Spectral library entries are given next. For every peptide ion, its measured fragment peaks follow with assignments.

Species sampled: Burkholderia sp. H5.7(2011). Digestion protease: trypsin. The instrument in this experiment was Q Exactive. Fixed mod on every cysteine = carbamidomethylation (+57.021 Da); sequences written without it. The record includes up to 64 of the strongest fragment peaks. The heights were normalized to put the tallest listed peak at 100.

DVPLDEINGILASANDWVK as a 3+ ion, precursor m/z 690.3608
147.113 13 y1
157.134 31 int LA-CO
159.077 9 int AS
159.092 11 imm(W)
183.150 11
185.128 13 int LA
185.164 11
187.108 100 a2
197.128 11 int VP
213.159 12
215.103 34 b2
228.134 28 int IN
246.182 14 y2
303.687 42
370.187 10
403.727 9
426.205 10
455.215 30 int PLDE
547.292 10 y4
568.300 12 int PLDEI
642.312 14
661.332 14 y5
721.350 12
732.365 30 y6
739.361 43
819.400 86 y7
820.393 13
830.422 11
852.442 34
890.433 78 y8
896.942 28
1003.526 72 y9
1009.525 14
Confidence: 0.99

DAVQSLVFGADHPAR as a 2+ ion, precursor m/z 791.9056
129.102 9
136.076 9
143.118 9 int AV-CO
159.077 8 a2
171.113 8 int AV
175.120 15 y1
187.072 29 b2
200.140 10 int VQ-CO
201.123 8 int SL
207.878 8
216.098 6 int QS
228.135 24 int VQ
241.119 6
258.146 5 a3
285.156 18
286.138 28 b3
297.157 6
311.172 7
343.210 26 y3
369.177 12
392.181 7
414.197 10 b4
428.250 5 int VQSL
468.246 16
480.269 77 y4
483.219 15 b5-H2O
484.213 5
501.231 15 b5
595.298 9 y5
596.303 14 b6-H2O
597.298 6
614.312 7 b6
635.352 26
640.332 6 y12-H2O 2+
640.825 9 y12-NH3 2+
649.337 7 y12 2+
666.334 8 y6
713.378 7 b7
723.355 50 y7
782.401 7
782.900 9 p-H2O 2+
825.388 12
856.456 13
858.477 8
859.464 6
863.463 7
870.423 100 y8
922.475 12
923.477 15
924.462 5
938.477 9
969.491 78 y9
984.509 9
985.498 5
991.549 6
1055.550 7
1070.541 8
1082.576 29 y10
1120.598 8
1169.610 54 y11
1184.591 13
1280.650 8 y12-NH3
1297.665 26 y12
1354.671 9
Confidence: 0.99

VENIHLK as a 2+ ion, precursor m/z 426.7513
70.066 4
72.081 100 imm(V)
74.061 3
84.045 4 imm(E-H2O)
84.081 12 imm(K-NH3)
86.097 42 imm(L/I)
87.056 1 imm(N)
102.055 9 imm(E)
110.071 23 imm(H)
115.087 6
120.081 3
129.102 16 y1-H2O
130.086 7 y1-NH3
136.076 10
143.081 5
147.113 9 y1
157.133 3
166.060 2
175.119 7
197.128 4
200.138 1
201.123 32 a2
207.112 2
208.751 4
223.155 4 int IH-CO
229.118 12 b2
234.123 1
244.092 2 int EN
249.159 8
251.150 12 int IH
260.196 6 y2
275.170 2
277.153 2
290.171 10
299.176 13
328.173 7
343.161 3 b3
346.712 3
347.180 3
355.720 5
359.240 3
365.190 11 int NIH
368.210 1 y6-H2O 2+
368.712 1
391.236 3
397.256 15 y3
399.245 15
417.748 4 p-H2O 2+
460.287 14
476.223 3
478.276 4 int NIHL
494.233 6 int ENIH
510.342 4 y4
576.298 6
579.328 4
580.318 1
597.345 13
607.326 5
624.381 19 y5
665.319 3
710.425 3
735.416 4 y6-H2O
736.403 1 y6-NH3
753.424 15 y6
Confidence: 0.99

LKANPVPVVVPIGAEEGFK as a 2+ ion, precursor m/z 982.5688
147.113 4 y1
169.134 8
186.089 3
197.129 7
228.136 3
242.186 8 b2
283.140 6 int ANP
294.183 4 y2
296.197 6 b3-NH3
297.157 4
311.172 6 int NPV
313.225 4 b3
325.150 6
342.178 12
351.203 6 y3
353.219 4
354.213 5
367.273 3
382.203 8
383.213 3
395.265 6 int VPVV
410.240 12 b4-NH3
427.266 13 b4
480.248 4 y4
492.321 3 int PVPVV
493.280 3
507.299 3 b5-NH3
510.301 4
521.270 5
524.319 4 b5
538.299 11
578.371 3
591.388 3 int PVPVVV
595.393 8 a6
597.290 3 int PIGAEE
606.364 8 b6-NH3
609.290 3 y5
623.389 28 b6
671.882 3
737.345 6 y7
867.961 8
919.576 3
926.528 3
932.476 3
933.460 3
947.486 40 y9
948.489 43 y9 isotope
1017.648 6 b10
1018.654 8
1046.552 8 y10
1047.559 12
1145.622 5 y11
1146.632 8
1245.687 4
1324.751 3
1341.749 43 y13
1342.748 100
1417.725 3
1440.814 3 y14
1441.808 5
1537.895 6
1538.874 26
1652.928 3 b17-H2O
1723.934 4
Confidence: 0.99

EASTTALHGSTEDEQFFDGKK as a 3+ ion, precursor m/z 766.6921
161.092 9
171.076 11
173.092 100 a2
183.077 46 b2-H2O
186.124 11 int GK
201.088 42 b2
251.152 8 int LH
270.109 13 b3-H2O
272.125 8
303.689 13
332.228 69 y3
335.137 10
353.145 31
371.202 9 y6 2+
426.720 9 y7-NH3 2+
436.181 15
447.254 47 y4
454.192 35
490.746 11 y8-H2O 2+
525.229 8
594.330 64 y5
611.314 9
714.365 15
741.392 87 y6
744.337 14 y13 2+
760.685 13 p-H2O 3+
803.845 12 y14-H2O 2+
811.360 12
812.865 85 y14 2+
852.424 29 y7-NH3
869.439 50 y7
869.904 16
904.921 29 y16 2+
937.418 13
946.938 11 y17-NH3 2+
955.447 42 b10
985.437 10
998.484 12 y8
1005.968 26 y18 2+
1020.464 11
1040.491 24 y19-H2O 2+
1049.492 68 y19 2+
1113.509 39 y9
1282.560 14 b13-H2O
1411.575 15 b14-H2O
1430.640 10 y12
1487.660 47 y13
1488.642 13
1624.693 12 y14
Confidence: 0.99